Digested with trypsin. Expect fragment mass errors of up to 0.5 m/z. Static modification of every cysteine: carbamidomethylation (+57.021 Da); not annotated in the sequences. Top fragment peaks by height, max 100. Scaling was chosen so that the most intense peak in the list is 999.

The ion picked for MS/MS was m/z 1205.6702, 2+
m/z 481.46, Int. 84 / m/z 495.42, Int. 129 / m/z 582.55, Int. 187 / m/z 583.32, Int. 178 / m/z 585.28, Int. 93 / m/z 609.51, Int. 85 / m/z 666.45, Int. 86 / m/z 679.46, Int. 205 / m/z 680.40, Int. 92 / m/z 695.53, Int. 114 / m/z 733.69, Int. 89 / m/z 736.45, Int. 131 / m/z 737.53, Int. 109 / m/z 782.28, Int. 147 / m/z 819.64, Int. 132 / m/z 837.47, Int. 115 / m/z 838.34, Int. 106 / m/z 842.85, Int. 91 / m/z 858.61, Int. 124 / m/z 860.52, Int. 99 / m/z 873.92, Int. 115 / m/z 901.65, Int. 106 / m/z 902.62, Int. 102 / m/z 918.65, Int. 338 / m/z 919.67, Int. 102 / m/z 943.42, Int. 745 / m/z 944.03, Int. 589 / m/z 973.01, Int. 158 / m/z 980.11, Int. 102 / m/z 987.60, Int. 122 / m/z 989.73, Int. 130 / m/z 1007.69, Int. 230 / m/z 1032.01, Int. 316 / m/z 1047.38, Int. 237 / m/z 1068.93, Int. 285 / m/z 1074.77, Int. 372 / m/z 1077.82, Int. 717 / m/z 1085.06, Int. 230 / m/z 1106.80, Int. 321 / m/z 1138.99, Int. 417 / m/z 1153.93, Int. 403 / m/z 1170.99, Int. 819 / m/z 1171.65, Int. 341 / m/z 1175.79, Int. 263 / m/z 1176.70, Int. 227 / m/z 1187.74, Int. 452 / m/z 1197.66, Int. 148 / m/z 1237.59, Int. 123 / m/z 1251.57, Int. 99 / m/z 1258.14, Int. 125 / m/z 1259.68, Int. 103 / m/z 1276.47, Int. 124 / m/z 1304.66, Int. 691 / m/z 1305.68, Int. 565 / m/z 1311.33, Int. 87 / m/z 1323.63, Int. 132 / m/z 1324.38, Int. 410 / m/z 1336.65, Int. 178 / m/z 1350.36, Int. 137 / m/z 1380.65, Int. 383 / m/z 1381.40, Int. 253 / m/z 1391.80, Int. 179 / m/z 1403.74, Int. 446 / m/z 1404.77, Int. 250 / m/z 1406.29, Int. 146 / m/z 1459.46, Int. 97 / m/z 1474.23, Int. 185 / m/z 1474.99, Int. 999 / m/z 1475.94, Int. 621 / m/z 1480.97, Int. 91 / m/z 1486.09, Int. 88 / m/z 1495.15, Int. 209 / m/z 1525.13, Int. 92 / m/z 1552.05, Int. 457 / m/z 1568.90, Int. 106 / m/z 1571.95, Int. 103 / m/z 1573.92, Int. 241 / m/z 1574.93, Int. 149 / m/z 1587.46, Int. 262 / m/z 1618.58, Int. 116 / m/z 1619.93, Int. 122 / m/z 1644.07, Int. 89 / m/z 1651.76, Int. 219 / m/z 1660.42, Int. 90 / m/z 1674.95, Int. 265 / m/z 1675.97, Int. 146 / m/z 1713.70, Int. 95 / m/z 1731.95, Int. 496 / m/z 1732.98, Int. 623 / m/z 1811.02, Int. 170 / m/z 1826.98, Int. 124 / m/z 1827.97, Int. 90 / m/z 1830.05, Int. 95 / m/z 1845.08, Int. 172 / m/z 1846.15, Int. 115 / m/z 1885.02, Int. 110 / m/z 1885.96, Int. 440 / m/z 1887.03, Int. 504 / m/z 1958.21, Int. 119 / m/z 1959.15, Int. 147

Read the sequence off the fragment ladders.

Precursor m/z 1205.6702, charge 2+, neutral mass 2409.326 Da.

Take water plus a proton (19.018) as the start and read the y series from the C-terminus:
y? 495.42: +476.40 = residues left unassigned
y? 582.55: +87.13 = S
y? 695.53: +112.98 = L/I
y? 858.61: +163.08 = Y
y? 987.60: +128.99 = E
y? 1074.77: +87.17 = S
y? 1175.79: +101.02 = T
y? 1304.66: +128.87 = E
y? 1403.74: +99.08 = V
y? 1474.99: +71.25 = A
y? 1573.92: +98.93 = V
y? 1674.95: +101.03 = T
y? 1731.95: +57.00 = G
y? 1845.08: +113.13 = L/I
y? 1958.21: +113.13 = L/I
Going from the last y ion to the whole peptide (MH+): 452.12 = residues left unassigned

b series, N-terminal end first, starting from the mass of a proton (1.007):
b? 679.46: +678.45 = residues left unassigned
b? 736.45: +56.99 = G
b? 837.47: +101.02 = T
b? 1007.69: +170.22 = a gap that could be A + V, or G + L/I
b? 1106.80: +99.11 = V
b? 1336.65: +229.85 = a gap that could be D + D, or E + T, or M + V

Combined: [gap 452.12]LLGTVAVETSEYLS[gap 476.40]. These steps give only the mass of each gap. L is written for L/I.

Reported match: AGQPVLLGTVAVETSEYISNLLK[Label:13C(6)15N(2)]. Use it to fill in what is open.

AGQPV weighs 452.238, for the gap of 452.12.
NLLK[Label:13C(6)15N(2)] weighs 476.320, for the gap of 476.40.
Calculated mass 2409.325 Da; observed 2409.326 Da.

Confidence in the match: almost certain
Fragment ions: 1474.99 y13 | 1077.82 y20^2+ | 1304.66 y11 | 1732.98 y16 isotope | 1475.94 y13 isotope | 1305.68 y11 isotope | 1731.95 y16 | 1403.74 y12 | 1074.77 y9 | 918.65 b10-H2O | 1106.80 b12 | 1674.95 y15 | 1175.79 y10 | 1404.77 y12 isotope | 1573.92 y14 | 1007.69 b11 | 1176.70 y10 isotope | 679.46 b7 | 582.55 y5 | 1336.65 b14 | 1845.08 y17 | 1811.02 b18-H2O | 1574.93 y14 isotope | 1959.15 y18 isotope | 1675.97 y15 isotope | 819.64 b9-H2O | 736.45 b8 | 989.73 b11-H2O | 495.42 y4 | 858.61 y7 | 987.60 y8 | 1958.21 y18 | 837.47 b9 | 1846.15 y17 isotope | 695.53 y6 | 680.40 b7 isotope